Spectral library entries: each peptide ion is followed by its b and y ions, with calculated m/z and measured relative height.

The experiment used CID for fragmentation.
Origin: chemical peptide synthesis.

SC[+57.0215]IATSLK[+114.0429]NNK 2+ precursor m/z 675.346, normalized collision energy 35
{248.070, 0.35} "b2"
{261.156, 0.26} "y2"
{361.154, 0.42} "b3"
{365.714, 0.02} "y5^2"
{375.199, 0.13} "y3"
{409.230, 0.03} "y6^2"
{432.191, 0.30} "b4"
{459.754, 0.02} "y7^2"
{488.250, 0.05} "b8^2"
{495.272, 0.04} "y8^2"
{533.239, 0.18} "b5"
{545.271, 0.10} "b9^2"
{551.814, 0.29} "y9^2"
{602.293, 0.25} "b10^2"
{617.337, 1.00} "y4"
{620.271, 0.08} "b6"
{631.830, 0.10} "y10^2"
{730.421, 0.48} "y5"
{733.355, 0.13} "b7"
{817.453, 0.70} "y6"
{918.500, 0.95} "y7"
{975.493, 0.20} "b8"
{989.537, 0.78} "y8"
{1089.536, 0.41} "b9"
{1102.621, 0.24} "y9"
{1203.579, 0.03} "b10"

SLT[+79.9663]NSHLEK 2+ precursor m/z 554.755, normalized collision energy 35
{201.123, 0.22} "b2"
{276.155, 0.36} "y2"
{307.169, 0.03} "y5^2"
{360.639, 0.11} "b6^2"
{364.190, 0.18} "y6^2"
{382.137, 0.20} "b3"
{389.239, 0.37} "y3"
{417.181, 0.09} "b7^2"
{454.697, 0.65} "y7^2"
{481.703, 0.37} "b8^2"
{496.180, 1.00} "b4"
{511.239, 0.36} "y8^2"
{526.298, 0.63} "y4"
{583.212, 0.11} "b5"
{613.330, 0.35} "y5"
{720.271, 0.20} "b6"
{727.373, 0.55} "y6"
{833.355, 0.28} "b7"
{908.387, 0.22} "y7"
{962.398, 0.43} "b8"

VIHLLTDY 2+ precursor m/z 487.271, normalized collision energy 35
{182.081, 0.55} "y1"
{213.160, 0.01} "b2"
{297.108, 0.35} "y2"
{350.219, 0.07} "b3"
{381.195, 0.01} "y6^2"
{396.734, 0.29} "b7^2"
{398.156, 0.22} "y3"
{437.737, 0.02} "y7^2"
{463.303, 0.10} "b4"
{511.240, 0.04} "y4"
{576.387, 0.39} "b5"
{624.324, 0.05} "y5"
{677.434, 0.41} "b6"
{761.383, 0.05} "y6"
{792.461, 1.00} "b7"

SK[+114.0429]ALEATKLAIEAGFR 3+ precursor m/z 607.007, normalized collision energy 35
{175.119, 0.02} "y1"
{201.111, 0.01} "b3^2"
{225.627, 0.01} "y4^2"
{257.653, 0.01} "b4^2"
{322.187, 0.04} "y2"
{330.177, 0.22} "b2"
{346.690, 0.09} "y6^2"
{357.693, 0.02} "b6^2"
{379.209, 0.30} "y3"
{401.214, 0.18} "b3"
{438.751, 0.08} "y8^2"
{450.246, 0.48} "y4"
{472.264, 0.10} "b8^2"
{502.798, 0.11} "y9^2"
{514.298, 0.27} "b4"
{528.806, 0.40} "b9^2"
{553.322, 0.13} "y10^2"
{564.325, 0.66} "b10^2"
{579.289, 0.80} "y5"
{588.840, 0.55} "y11^2"
{620.867, 0.31} "b11^2"
{643.341, 0.18} "b5"
{653.362, 0.31} "y12^2"
{685.388, 0.32} "b12^2"
{692.373, 0.76} "y6"
{709.904, 0.79} "y13^2"
{714.378, 0.13} "b6"
{720.906, 0.29} "b13^2"
{745.422, 1.00} "y14^2"
{749.417, 0.05} "b14^2"
{763.410, 0.55} "y7"
{815.426, 0.21} "b7"
{822.951, 0.04} "b15^2"
{866.491, 0.03} "y15^2"
{876.494, 0.32} "y8"
{943.521, 0.08} "b8"
{1004.589, 0.02} "y9"
{1056.605, 0.02} "b9"
{1127.642, 0.04} "b10"

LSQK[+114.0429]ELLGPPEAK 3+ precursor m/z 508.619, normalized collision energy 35
{201.123, 0.02} "b2"
{218.150, 0.02} "y2"
{271.153, 0.10} "y5^2"
{299.663, 0.06} "y6^2"
{329.182, 0.02} "b3"
{350.685, 0.01} "b5^2"
{356.205, 0.15} "y7^2"
{407.227, 0.24} "b6^2"
{412.747, 0.03} "y8^2"
{444.245, 0.05} "y4"
{463.769, 1.00} "b7^2"
{477.269, 0.01} "y9^2"
{492.280, 0.61} "b8^2"
{541.298, 0.52} "y5"
{571.320, 0.02} "b4"
{598.320, 0.98} "y6"
{653.854, 0.04} "b11^2"
{662.367, 0.10} "y11^2"
{689.372, 0.03} "b12^2"
{700.362, 0.05} "b5"
{705.883, 0.05} "y12^2"
{711.404, 0.22} "y7"
{813.446, 0.14} "b6"
{926.531, 0.03} "b7"
{983.552, 0.02} "b8"

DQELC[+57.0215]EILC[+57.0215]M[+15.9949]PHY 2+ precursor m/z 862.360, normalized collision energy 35
{244.093, 0.01} "b2"
{319.140, 0.14} "y2"
{373.135, 0.10} "b3"
{416.193, 0.27} "y3"
{486.219, 0.11} "b4"
{563.228, 0.33} "y4"
{619.754, 0.01} "y9^2"
{646.250, 0.09} "b5"
{676.296, 0.03} "y10^2"
{723.259, 1.00} "y5"
{740.817, 0.09} "y11^2"
{771.823, 0.04} "b12^2"
{775.293, 0.15} "b6"
{804.846, 0.02} "y12^2"
{836.343, 0.92} "y6"
{888.377, 0.45} "b7"
{949.427, 0.27} "y7"
{1001.461, 0.55} "b8"
{1078.470, 0.23} "y8"
{1161.491, 0.36} "b9"
{1238.500, 0.37} "y9"
{1308.527, 0.23} "b10"
{1351.584, 0.11} "y10"
{1480.627, 0.04} "y11"

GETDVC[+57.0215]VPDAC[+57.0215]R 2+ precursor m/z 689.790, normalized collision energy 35
{288.119, 0.01} "b3"
{335.150, 0.02} "y2"
{403.146, 0.03} "b4"
{406.187, 0.03} "y3"
{502.214, 0.22} "b5"
{521.214, 0.03} "y4"
{596.758, 0.09} "y10^2"
{618.266, 1.00} "y5"
{662.245, 0.12} "b6"
{717.335, 0.22} "y6"
{761.313, 0.50} "b7"
{858.366, 0.01} "b8"
{877.365, 0.55} "y7"
{973.393, 0.02} "b9"
{976.434, 0.05} "y8"
{1044.430, 0.03} "b10"
{1091.461, 0.03} "y9"
{1204.461, 0.02} "b11"

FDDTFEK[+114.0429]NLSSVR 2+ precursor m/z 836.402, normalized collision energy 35
{263.103, 0.03} "b2"
{274.187, 0.07} "y2"
{361.219, 0.37} "y3"
{378.130, 0.13} "b3"
{448.251, 0.77} "y4"
{459.262, 0.01} "y7^2"
{479.177, 0.14} "b4"
{523.783, 0.03} "y8^2"
{561.336, 0.36} "y5"
{597.317, 0.15} "y9^2"
{626.246, 0.11} "b5"
{647.841, 0.44} "y10^2"
{675.378, 1.00} "y6"
{705.355, 0.58} "y11^2"
{755.288, 0.14} "b6"
{762.868, 0.10} "y12^2"
{917.516, 0.82} "y7"
{997.426, 0.31} "b7"
{1046.559, 0.85} "y8"
{1111.469, 0.11} "b8"
{1193.627, 0.45} "y9"
{1224.553, 0.35} "b9"
{1294.675, 0.12} "y10"
{1311.585, 0.19} "b10"
{1398.617, 0.05} "b11"
{1409.702, 0.03} "y11"
{1497.686, 0.18} "b12"

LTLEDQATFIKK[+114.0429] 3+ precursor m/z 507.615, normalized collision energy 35
{215.139, 0.13} "b2"
{251.671, 0.01} "y3^2"
{261.156, 0.04} "y1"
{325.205, 0.06} "y4^2"
{375.729, 0.09} "y5^2"
{389.251, 0.11} "y2"
{411.248, 0.04} "y6^2"
{457.266, 0.05} "b4"
{475.277, 0.05} "y7^2"
{502.335, 0.10} "y3"
{532.790, 0.04} "y8^2"
{572.293, 0.04} "b5"
{597.312, 0.13} "y9^2"
{630.845, 0.03} "b11^2"
{649.403, 0.19} "y4"
{653.854, 1.00} "y10^2"
{700.351, 0.05} "b6"
{704.378, 0.21} "y11^2"
{750.451, 0.09} "y5"
{771.388, 0.08} "b7"
{821.488, 0.01} "y6"
{872.436, 0.02} "b8"
{1019.504, 0.01} "b9"

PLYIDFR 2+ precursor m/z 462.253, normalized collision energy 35
{211.144, 0.24} "b2"
{322.187, 0.70} "y2"
{357.184, 0.01} "y5^2"
{374.207, 0.15} "b3"
{437.214, 0.10} "y3"
{487.292, 0.04} "b4"
{550.298, 0.19} "y4"
{602.318, 0.51} "b5"
{713.362, 1.00} "y5"
{826.446, 0.10} "y6"